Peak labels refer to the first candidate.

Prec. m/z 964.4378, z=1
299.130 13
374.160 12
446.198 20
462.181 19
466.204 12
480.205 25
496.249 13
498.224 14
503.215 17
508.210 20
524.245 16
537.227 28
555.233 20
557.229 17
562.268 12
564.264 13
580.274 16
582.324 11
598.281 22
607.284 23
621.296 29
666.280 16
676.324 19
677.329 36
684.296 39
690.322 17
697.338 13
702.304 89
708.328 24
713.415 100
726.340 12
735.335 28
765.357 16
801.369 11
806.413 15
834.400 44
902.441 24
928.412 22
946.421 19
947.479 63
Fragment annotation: 480.205 is y5-H2O; 496.249 is a5; 524.245 is b5; 537.227 is y6-H2O; 555.233 is y6; 607.284 is b6-H2O; 684.296 is y7-H2O; 702.304 is y7; 708.328 is b7-H2O; 726.340 is b7; 765.357 is b8-H2O; 801.369 is y8; 946.421 is prec-H2O
Top hit: YVFGGTTGY - near certain, 99%
Theoretical neutral mass: 963.4338 Da
Precursor mass error: -3.4 ppm
Intensity explained: 34%
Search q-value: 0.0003
Protein: Kelch domain-containing protein 10 (KLHDC10, Q6PID8)
Location: 220-228
Taxon: Homo sapiens

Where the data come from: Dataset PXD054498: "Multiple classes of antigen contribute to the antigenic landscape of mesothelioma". Taxon: Homo sapiens. Sample conditions: material: pleural effusion cells; clinical group: epithelioid malignant pleural mesothelioma; extract: HLA class I peptides (W6/32 immunoprecipitation). The analysis was done without digesting the sample with a protease. Source instrument: Bruker Daltonics timsTOF series.